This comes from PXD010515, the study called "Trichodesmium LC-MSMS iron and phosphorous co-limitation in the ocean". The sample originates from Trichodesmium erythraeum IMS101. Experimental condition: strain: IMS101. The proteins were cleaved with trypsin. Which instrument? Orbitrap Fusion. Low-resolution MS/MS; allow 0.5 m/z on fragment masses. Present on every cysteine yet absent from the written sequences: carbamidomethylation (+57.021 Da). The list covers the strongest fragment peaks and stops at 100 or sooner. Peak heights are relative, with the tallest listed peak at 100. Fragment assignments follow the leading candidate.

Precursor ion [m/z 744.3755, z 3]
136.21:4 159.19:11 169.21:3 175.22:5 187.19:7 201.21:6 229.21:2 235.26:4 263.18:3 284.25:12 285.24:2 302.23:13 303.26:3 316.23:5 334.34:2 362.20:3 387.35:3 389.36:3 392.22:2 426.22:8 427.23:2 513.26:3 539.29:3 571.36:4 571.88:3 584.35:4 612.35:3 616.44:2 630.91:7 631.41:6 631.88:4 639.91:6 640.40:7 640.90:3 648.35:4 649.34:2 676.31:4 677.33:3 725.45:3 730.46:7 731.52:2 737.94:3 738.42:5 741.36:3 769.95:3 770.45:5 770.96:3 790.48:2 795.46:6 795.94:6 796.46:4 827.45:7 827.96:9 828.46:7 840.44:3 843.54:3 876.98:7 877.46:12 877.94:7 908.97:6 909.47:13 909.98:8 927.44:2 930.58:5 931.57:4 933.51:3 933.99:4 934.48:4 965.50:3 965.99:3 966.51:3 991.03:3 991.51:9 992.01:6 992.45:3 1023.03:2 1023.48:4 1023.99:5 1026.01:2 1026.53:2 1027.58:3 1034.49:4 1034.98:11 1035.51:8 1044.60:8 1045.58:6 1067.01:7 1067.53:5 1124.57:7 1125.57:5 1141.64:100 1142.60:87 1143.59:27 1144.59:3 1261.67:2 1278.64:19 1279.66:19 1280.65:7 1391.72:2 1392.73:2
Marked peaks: 175.22: y1; 389.36: y3; 616.44: y5; 730.46: y6; 843.54: y7; 930.58: y8; 1044.60: y9; 1141.64: y10; 571.36: y10(2+); 1278.64: y11; 639.91: y11(2+); 1391.72: y12; 769.95: y13(2+); 827.45: y14(2+); 908.97: y15(2+); 965.50: y16(2+); 1023.03: y17(2+); 187.19: b2; 302.23: b3; 840.44: b7; 284.25: b3-18; 159.19: a2; 136.21: imm. Y; 731.52: y6 M+1; 931.57: y8 M+1; 1045.58: y9 M+1; 1142.60: y10 M+1; 1279.66: y11 M+1
Top candidate: VSDLYDM[Oxidation]IHPNSLNNLTIR
Conf.: confident, 99%
PTMs: oxidation on M7 | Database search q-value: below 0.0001 | From protein: 1-Cys peroxiredoxin (Tery_5038, Q10UX6) | Protein positions: 104-122